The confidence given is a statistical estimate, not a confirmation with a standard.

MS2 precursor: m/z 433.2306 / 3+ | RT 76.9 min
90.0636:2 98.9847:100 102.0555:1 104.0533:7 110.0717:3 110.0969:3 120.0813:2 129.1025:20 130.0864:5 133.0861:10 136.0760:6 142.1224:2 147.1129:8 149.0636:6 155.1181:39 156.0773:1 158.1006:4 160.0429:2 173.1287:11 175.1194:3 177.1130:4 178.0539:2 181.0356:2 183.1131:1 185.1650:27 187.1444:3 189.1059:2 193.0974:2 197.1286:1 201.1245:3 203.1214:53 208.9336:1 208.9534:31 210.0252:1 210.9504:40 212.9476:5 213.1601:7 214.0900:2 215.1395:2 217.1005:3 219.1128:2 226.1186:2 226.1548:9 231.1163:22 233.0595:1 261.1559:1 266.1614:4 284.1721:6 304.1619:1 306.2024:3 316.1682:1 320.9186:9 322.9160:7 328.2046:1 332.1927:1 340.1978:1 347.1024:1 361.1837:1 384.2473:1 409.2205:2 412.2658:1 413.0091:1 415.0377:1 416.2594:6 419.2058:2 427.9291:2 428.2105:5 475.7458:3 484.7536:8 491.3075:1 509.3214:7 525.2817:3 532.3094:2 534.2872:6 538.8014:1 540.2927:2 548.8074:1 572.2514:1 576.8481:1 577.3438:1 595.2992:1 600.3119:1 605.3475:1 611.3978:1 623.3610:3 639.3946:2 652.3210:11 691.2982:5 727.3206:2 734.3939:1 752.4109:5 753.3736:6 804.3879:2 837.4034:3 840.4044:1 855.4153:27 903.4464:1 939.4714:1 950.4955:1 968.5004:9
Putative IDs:
* VMVICENPKHK (99%)
PTMs: none
Mass error: +1.3 ppm
Share of listed intensity explained: 34%
Protein match: Large ribosomal subunit protein bL36 (rpmJ, P66298)
Organism: Staphylococcus aureus
Measured neutral mass: 1296.670 Da
Stretches of unproven order: V1-M2
Ion assignments:
- 147.1129: y1
- 284.1721: y2
- 412.2658: y3
- 509.3214: y4
- 623.3610: y5
- 752.4109: y6
- 855.4153: y7
- 428.2105: y7^2
- 968.5004: y8
- 484.7536: y8^2
- 534.2872: y9^2
- 231.1163: b2
- 129.1025: y1-18
- 130.0864: y1-17
- 266.1614: y2-18
- 491.3075: y4-18
- 734.3939: y6-18
- 837.4034: y7-18
- 419.2058: y7-18^2
- 950.4955: y8-18
- 475.7458: y8-18^2
- 525.2817: y9-18^2
- 203.1214: a2
- 316.1682: internal VIC
- 340.1978: internal NPK
- 347.1024: internal CEN
- 102.0555: immonium E
- 104.0533: immonium M
- 110.0717: immonium H

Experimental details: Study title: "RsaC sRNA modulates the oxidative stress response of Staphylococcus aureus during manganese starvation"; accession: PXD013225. Organism: Staphylococcus aureus. The study examines how the atypical small RNA RsaC of Staphylococcus aureus controls the oxidative stress response, manganese import and nutritional immunity. Label-free proteomics compared cytoplasmic proteins of tested strains grown for 6 h in BHI or in manganese-depleted (chelex-treated) BHI with or without added MnCl2. Cytoplasmic protein extracts from cells grown 6 h, trypsin digestion, label-free spectral count nanoLC-MS/MS (TripleTOF 5600 or Q Exactive), in triplicate. Conditions of this sample: material: cytoplasmic proteins; method: label-free nanoLC-MS/MS. The protease here was trypsin.